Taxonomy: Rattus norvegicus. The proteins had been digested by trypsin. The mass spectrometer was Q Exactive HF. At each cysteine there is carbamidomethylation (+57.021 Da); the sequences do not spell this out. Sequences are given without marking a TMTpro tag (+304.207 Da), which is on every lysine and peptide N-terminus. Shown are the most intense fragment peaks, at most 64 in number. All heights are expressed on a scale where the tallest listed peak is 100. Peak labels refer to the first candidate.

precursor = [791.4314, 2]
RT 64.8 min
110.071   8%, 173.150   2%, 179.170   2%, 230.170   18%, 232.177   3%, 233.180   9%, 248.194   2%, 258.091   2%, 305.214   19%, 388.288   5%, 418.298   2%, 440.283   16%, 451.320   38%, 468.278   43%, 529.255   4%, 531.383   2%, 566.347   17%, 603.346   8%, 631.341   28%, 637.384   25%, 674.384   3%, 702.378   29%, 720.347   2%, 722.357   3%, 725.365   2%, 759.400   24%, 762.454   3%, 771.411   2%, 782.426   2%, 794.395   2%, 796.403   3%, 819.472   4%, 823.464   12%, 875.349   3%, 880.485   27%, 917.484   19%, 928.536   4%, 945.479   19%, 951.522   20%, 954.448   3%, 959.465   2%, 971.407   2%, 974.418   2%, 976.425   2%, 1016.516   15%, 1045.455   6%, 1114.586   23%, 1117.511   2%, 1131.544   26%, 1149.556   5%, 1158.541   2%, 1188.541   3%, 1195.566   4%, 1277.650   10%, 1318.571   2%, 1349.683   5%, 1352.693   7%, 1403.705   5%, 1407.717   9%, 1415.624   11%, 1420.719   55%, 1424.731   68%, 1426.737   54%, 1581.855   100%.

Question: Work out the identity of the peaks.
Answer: y1 +K 451.320; y2 +D 566.347; y3 +A 637.384; y4 +W 823.464; y5 +G 880.485; y6 +A 951.522; y7 +Y 1114.586; b1 +Y 468.278; b2 +Y 631.341; b3 +A 702.378; b4 +G 759.400; b5 +W 945.479; b6 +A 1016.516; b7 +D 1131.544; a1 440.283; a2 603.346; a3 674.384; a5 917.484; p-H2O^2+ 782.426; p 1581.855; whole tag 305.214

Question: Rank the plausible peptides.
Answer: YYAGWADK 99%

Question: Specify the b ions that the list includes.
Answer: b1, b2, b3, b4, b5, b6 and b7.

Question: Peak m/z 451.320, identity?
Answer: Peak m/z 451.320 -> y1: the last residue (K), charge 1+.

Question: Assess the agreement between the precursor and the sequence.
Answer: Calculation gives m/z 791.4315, hence an error of -0.1 ppm.

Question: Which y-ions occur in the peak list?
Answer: y1, y2, y3, y4, y5, y6 and y7.